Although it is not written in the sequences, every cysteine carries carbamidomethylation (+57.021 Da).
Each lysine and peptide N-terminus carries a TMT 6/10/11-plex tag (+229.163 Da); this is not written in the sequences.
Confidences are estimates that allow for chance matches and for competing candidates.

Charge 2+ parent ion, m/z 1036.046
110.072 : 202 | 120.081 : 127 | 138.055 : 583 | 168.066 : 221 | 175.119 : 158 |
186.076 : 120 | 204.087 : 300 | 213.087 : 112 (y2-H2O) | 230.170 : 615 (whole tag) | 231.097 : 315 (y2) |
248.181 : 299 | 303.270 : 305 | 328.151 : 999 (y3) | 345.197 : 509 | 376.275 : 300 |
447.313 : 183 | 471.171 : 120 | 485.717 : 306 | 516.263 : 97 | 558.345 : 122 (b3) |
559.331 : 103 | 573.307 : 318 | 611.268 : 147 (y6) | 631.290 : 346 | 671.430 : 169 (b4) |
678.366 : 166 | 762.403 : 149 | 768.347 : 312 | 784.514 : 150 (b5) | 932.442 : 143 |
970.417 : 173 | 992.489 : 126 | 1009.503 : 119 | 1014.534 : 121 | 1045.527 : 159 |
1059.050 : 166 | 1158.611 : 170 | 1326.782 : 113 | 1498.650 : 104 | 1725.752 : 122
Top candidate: QSLILSTSQTTAPDAPPD
Chance of being right: 75%
Other contenders: something unlisted (25%)

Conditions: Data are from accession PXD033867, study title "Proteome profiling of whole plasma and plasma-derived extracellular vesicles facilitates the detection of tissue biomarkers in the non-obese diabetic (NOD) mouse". Sample: Mus musculus. Sample details: strain: NOD; fraction: HiRIEF fraction 01. Digestion enzyme: trypsin. Precursors were fragmented using HCD; instrument: Q Exactive HF.